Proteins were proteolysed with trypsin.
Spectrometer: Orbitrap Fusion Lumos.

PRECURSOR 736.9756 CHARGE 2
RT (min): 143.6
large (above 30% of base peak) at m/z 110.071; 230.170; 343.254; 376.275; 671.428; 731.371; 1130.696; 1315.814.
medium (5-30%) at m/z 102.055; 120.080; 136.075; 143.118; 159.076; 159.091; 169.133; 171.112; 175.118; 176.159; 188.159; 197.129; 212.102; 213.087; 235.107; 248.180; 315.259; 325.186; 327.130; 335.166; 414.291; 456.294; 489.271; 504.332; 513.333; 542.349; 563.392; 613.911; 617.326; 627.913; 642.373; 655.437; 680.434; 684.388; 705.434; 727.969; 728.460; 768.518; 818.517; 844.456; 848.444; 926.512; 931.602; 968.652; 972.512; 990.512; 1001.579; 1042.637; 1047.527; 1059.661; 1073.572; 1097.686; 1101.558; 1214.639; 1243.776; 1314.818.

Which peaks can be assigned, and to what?
102.055  immonium E
230.170  intact tag
315.259  a1
343.254  b1
414.291  b2
542.349  b3
563.392  b6^2+
627.913  b7^2+
655.437  b4
671.428  b8^2+
705.434  y4
727.969  p-18^2+
728.460  p-17^2+
768.518  b5
818.517  y5
931.602  y6
1042.637  y7-17
1059.661  y7
1130.696  y8

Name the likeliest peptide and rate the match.
1. (tmt)-LAQIIK(tmt)ESL, 0.99

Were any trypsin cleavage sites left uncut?
1 skipped, after K6.

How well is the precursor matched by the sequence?
Theoretical m/z 736.9763; mass error -0.9 ppm.